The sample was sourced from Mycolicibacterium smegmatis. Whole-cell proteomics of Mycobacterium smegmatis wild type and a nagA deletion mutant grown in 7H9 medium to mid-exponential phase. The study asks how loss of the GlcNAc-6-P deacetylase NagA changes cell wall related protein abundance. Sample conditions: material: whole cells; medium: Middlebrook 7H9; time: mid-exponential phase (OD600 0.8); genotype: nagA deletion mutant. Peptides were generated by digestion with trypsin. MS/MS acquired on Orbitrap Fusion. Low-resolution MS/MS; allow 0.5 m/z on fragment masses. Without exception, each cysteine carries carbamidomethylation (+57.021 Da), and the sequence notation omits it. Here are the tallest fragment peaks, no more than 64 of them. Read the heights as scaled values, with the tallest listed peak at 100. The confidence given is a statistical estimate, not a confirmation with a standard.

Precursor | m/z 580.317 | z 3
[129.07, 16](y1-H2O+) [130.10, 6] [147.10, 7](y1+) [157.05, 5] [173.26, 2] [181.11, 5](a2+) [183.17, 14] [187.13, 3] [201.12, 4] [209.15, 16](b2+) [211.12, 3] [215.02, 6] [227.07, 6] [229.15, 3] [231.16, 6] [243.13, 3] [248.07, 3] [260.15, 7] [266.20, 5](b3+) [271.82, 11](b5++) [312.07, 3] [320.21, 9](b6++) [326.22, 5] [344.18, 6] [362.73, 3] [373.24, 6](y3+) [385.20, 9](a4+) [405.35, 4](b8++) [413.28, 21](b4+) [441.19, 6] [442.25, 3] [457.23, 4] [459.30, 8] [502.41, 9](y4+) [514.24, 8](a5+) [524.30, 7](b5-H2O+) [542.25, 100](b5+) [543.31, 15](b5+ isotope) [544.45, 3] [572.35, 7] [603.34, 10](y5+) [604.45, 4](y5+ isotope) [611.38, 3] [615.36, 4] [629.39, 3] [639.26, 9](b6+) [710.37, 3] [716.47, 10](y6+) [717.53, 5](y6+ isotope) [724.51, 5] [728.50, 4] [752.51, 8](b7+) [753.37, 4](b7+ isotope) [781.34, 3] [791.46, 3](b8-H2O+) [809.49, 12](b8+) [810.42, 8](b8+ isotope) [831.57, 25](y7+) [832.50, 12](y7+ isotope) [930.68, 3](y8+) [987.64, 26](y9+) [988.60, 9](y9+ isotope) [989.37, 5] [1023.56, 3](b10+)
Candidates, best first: {"HAGFEPIGVDLTELLK": "confident"}
Monoisotopic mass: 1737.9301 Da
Intensity explained: 73%
Cleavages seen: 13 of 15
Precursor neutral mass: 1737.929 Da
Order not shown by the fragments: H1-A2